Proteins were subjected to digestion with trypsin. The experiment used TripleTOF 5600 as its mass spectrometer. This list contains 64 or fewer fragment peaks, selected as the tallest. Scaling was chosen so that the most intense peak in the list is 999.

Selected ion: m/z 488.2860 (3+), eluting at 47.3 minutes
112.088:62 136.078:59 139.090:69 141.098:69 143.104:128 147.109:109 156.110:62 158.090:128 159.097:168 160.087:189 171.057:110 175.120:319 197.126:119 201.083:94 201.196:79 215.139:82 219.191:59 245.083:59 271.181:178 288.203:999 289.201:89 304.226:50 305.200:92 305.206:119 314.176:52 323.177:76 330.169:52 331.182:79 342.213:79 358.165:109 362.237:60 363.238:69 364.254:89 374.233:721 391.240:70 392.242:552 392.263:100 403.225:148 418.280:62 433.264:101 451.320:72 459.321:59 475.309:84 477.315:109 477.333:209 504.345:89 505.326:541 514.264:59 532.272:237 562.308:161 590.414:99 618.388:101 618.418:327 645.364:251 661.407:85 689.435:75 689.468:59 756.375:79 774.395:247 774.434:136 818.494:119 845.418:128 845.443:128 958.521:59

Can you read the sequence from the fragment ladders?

Neutral precursor mass: 1461.836 Da, from m/z 488.2860 at charge 3+.

y-ion series, C-terminus onward, starting at 19.018 (water plus a proton):
y1 175.120: +156.102 = R
y2 288.203: +113.083 = L/I
y3 403.225: +115.022 = D
y4 532.272: +129.047 = E
y5 645.364: +113.092 = L/I
y6 774.395: +129.031 = E
y7 845.443: +71.048 = A
y8 958.521: +113.078 = L/I
From the final y ion to the whole peptide (MH+): 504.32 = a gap consistent with L/I + S, or T + V, after taking off the terminal +304.21

The b series goes from the N-terminus, and its starting value is a proton (1.007):
b1 392.242: +391.235 = S with the terminal +304.21
b2 505.326: +113.084 = L/I
b3 618.418: +113.092 = L/I
b5 818.494: +200.076 = a gap consistent with A + E

The matched sequence, [+304.2054]-SLLAEIEDLR, has a theoretical mass of 1461.835 Da. The mass differences alone cannot distinguish L from I.

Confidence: firm
Fragment matches:
mz,ion
175.12,y1
288.20,y2
403.23,y3
532.27,y4
645.36,y5
323.18,y5^2
774.40,y6
845.44,y7
958.52,y8
392.24,b1
505.33,b2
618.42,b3
818.49,b5
158.09,y1-NH3
271.18,y2-NH3
514.26,y4-H2O
314.18,y5-H2O^2
756.38,y6-H2O
364.25,a1
477.33,a2
590.41,a3
112.09,immonium R-NH3